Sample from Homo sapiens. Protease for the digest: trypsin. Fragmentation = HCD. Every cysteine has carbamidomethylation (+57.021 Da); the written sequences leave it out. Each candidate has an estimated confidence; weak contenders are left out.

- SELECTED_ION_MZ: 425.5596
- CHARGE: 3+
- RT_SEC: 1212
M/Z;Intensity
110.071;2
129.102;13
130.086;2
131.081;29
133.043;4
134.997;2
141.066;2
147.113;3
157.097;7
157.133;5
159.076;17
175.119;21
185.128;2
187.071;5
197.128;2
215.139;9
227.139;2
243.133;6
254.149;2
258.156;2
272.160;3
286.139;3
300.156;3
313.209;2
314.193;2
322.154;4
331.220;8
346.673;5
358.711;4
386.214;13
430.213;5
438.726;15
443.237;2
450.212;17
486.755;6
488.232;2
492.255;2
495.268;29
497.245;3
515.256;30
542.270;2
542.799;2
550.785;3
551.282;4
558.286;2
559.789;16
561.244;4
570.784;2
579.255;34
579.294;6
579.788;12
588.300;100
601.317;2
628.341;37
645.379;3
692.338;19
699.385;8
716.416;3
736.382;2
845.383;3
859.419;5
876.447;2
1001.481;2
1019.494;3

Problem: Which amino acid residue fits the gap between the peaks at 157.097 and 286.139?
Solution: Gap of 129.042 observed, consistent with residue mass 129.043 for glutamate (E).

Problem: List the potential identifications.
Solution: VGELCAGKERR (firm, 99%)

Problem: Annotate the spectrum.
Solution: 175.119 y1; 331.220 y2; 645.379 y5; 716.416 y6; 358.711 y6++; 876.447 y7; 438.726 y7++; 495.268 y8++; 559.789 y9++; 588.300 y10++; 157.097 b2; 286.139 b3; 313.209 y2-H2O; 314.193 y2-NH3; 443.237 y3-NH3; 699.385 y6-NH3; 859.419 y7-NH3; 430.213 y7-NH3++; 486.755 y8-NH3++; 579.294 y10-H2O++; 579.788 y10-NH3++; 542.270 b10-NH3++; 129.102 a2; 159.076 internal-GE-CO; 187.071 internal-GE; 215.139 internal-EL-CO; 243.133 internal-EL; 300.156 internal-GEL; 133.043 Imm-C(cam)

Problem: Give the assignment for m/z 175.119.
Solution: Ion: y1. m/z: 175.119. Corresponds to the last residue (R), charge 1+.

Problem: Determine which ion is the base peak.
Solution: m/z: 588.300 | Ion: y10++ | Description: the last 10 residues (GELCAGKERR), charge 2+

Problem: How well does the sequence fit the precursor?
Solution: The calculated m/z equals 425.5593; accordingly, the error equals +0.7 ppm.

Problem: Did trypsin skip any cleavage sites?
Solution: Cleavage did not occur after K8 and R10; the total is 2.